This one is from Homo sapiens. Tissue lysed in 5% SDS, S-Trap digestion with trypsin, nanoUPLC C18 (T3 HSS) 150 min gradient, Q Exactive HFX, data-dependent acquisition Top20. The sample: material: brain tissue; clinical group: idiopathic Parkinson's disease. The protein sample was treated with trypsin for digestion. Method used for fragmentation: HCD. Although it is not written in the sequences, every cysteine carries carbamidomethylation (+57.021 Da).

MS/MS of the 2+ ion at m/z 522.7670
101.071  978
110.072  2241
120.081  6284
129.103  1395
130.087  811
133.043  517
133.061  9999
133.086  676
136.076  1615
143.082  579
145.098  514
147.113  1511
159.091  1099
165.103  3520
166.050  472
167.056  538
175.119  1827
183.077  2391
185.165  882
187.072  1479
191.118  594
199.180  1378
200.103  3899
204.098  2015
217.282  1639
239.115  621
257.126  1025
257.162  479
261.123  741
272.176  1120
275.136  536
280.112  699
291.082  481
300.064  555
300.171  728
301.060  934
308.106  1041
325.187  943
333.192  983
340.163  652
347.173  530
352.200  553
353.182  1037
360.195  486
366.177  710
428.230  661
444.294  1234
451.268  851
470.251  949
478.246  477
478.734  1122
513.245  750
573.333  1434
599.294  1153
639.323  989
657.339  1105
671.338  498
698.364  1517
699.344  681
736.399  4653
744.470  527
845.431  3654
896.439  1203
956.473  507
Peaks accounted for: Imm-F at 120.081 | b(2) at 200.103 | y(6) at 845.431 | b(2)-NH3 at 183.077 | Imm-H at 110.072 | y(5) at 698.364 | y(1) at 147.113 | y(1)-H2O at 129.103 | y(4) at 599.294 | y(7)-NH3^2 at 478.734 | Imm-W at 159.091 | y(2) at 333.192 | Imm-Q at 101.071 | y(3) at 470.251 | y(1)-NH3 at 130.087 | internal-FVEH at 513.245 | internal-VEH at 366.177 | b(4)-H2O at 428.230 | b(3) at 347.173 | y(7)-H2O^2 at 478.246
Plausible peptides:
1) AQFVEHWK, 99%
Precursor mass error: +0.6 ppm
Share of listed intensity explained: 38%
Species: Homo sapiens
Precursor neutral mass: 1043.519 Da
Stretches of unproven order: A1-Q2